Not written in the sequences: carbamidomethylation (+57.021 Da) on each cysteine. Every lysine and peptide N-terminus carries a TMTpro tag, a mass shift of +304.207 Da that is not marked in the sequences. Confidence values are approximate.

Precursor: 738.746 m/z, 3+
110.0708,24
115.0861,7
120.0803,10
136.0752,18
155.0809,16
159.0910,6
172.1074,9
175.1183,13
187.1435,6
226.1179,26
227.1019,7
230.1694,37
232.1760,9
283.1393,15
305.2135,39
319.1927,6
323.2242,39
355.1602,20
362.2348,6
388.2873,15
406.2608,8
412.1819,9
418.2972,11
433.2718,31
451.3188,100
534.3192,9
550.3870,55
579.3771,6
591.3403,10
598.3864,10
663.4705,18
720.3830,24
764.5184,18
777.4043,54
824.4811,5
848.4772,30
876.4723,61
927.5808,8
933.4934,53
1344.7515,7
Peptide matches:
1) QTGEGVGPQEYTLVK, probability 99%
Mods: only the fixed ones
Monoisotopic mass: 2213.2189 Da
Share of listed intensity explained: 72%
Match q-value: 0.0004
Protein match: Leucine--tRNA ligase, cytoplasmic (Lars1, Q8BMJ2)
Taxon: Mus musculus
Observed mass: 2213.216 Da
Order taken from the database: P8-E10
Ion assignments: 136.08: Y immonium; 155.08: internal GP; 226.12: internal PQ; 283.14: internal GPQ; 305.21: whole tag; 355.16: internal PQE; 412.18: internal GPQE; 433.27: b1; 451.32: y1; 534.32: b2; 550.39: y2; 591.34: b3; 663.47: y3; 720.38: b4; 764.52: y4; 777.40: b5; 848.48: a6; 876.47: b6; 927.58: y5; 933.49: b7

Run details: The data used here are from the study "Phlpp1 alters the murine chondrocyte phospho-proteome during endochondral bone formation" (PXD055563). The sample under study is from Mus musculus. Recorded for this sample: material: chondrocytes; extract: total protein (unenriched); fraction: 01. Digest: trypsin. Instrument used: Orbitrap Fusion Lumos.